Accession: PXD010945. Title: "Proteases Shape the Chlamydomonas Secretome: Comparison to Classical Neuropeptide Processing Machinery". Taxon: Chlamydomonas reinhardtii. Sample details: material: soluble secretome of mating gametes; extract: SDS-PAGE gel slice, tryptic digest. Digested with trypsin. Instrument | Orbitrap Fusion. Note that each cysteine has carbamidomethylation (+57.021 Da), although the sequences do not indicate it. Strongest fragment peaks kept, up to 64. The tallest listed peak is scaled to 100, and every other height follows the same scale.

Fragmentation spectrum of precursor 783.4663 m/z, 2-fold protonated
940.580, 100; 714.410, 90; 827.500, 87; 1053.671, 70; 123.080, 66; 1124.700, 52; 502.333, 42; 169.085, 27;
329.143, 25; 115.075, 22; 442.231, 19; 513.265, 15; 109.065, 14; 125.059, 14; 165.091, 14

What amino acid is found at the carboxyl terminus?
Residue: arginine (R).

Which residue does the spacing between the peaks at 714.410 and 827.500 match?
The interval measures 113.090 and matches leucine or isoleucine (L/I), residue mass 113.084.

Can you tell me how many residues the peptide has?
Length: 14 residues.

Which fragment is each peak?
ion	m/z
y4	502.33
y6 +PD	714.41
y7 +L	827.50
y8 +L	940.58
y9 +L	1053.67
y10 +A	1124.70
b3 +AEQ	329.14
b4 +L	442.23
b5 +A	513.27

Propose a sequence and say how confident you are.
AEQLALLLPDLLTR (prob. 0.99)

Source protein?
Uncharacterized protein (CHLRE_06g278150v5, A0A2K3DPH6), residues 91 to 104.

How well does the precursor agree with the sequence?
Referenced to the computed m/z of 783.4667, the error is -0.5 ppm.

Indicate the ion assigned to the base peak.
You are looking at y8 at m/z 940.580, which corresponds to the last 8 residues (LLPDLLTR), charge 1+.